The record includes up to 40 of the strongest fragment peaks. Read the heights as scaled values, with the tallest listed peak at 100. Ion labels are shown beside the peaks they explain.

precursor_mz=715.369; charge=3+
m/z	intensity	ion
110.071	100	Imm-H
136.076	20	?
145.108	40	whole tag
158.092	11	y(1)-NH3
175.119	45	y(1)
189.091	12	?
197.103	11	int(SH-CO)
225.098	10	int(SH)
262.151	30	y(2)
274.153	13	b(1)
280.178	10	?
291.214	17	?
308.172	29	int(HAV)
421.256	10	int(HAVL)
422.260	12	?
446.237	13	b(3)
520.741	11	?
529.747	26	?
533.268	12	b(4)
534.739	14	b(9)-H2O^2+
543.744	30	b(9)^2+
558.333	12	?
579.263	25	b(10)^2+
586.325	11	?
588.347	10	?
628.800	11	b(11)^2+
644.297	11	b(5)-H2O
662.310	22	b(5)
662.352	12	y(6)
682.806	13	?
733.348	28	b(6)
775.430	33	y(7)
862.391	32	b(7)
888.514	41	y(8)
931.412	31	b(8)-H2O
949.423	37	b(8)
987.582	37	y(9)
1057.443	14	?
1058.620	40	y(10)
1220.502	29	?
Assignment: (itraq4)-ETASEAESHAVLLTAVESR
Posterior probability: 99%
Competing matches: -
Elemental formula: C87[13C]3H150N25[15N]O34
Theoretical neutral mass: 2143.0879 Da
Source protein: Calcium-binding and spermatid-specific protein 1 (Cabs1, Q8C633)
Organism: Mus musculus
Order taken from the database: T2-A3, T14-E17

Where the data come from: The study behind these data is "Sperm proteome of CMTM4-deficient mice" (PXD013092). organism=Mus musculus. Recorded for this sample: material: sperm; itraq mix: Cmtm4 knockout and wild type. Proteins were digested with trypsin. The instrument was Q Exactive.